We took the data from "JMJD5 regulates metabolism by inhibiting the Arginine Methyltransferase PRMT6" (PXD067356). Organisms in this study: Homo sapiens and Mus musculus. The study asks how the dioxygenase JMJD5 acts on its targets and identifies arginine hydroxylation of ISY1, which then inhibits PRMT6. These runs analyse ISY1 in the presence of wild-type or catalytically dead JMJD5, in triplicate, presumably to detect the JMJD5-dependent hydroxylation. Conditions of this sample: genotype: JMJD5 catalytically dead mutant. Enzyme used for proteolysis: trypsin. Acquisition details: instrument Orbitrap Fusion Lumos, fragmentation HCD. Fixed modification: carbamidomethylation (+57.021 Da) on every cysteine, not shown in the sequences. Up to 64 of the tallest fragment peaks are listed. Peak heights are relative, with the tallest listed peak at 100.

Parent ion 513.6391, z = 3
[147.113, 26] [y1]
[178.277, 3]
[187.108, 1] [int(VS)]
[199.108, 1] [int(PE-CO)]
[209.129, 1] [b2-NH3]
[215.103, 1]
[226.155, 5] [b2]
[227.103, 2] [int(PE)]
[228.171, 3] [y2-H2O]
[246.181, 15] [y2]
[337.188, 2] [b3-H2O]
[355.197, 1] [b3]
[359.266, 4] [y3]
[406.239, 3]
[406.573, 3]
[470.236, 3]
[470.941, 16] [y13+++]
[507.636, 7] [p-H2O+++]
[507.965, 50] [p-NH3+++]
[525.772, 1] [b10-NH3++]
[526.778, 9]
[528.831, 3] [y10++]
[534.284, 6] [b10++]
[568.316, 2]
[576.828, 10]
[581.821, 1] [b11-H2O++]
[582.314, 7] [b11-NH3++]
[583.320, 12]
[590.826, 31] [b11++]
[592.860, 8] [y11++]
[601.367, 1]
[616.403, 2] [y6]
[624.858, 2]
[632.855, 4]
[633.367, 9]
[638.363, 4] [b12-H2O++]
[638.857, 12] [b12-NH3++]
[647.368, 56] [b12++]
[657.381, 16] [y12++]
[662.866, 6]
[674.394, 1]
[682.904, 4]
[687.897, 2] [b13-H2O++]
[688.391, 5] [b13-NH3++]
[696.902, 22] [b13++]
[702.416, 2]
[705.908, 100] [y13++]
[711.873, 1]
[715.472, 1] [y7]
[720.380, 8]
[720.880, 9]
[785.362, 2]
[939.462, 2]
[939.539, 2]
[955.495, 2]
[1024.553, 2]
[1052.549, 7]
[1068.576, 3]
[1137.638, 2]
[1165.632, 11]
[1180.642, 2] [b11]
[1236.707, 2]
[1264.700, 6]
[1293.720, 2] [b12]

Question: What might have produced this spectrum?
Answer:
1. KPEQGQRVSGILVK (very high, 99%)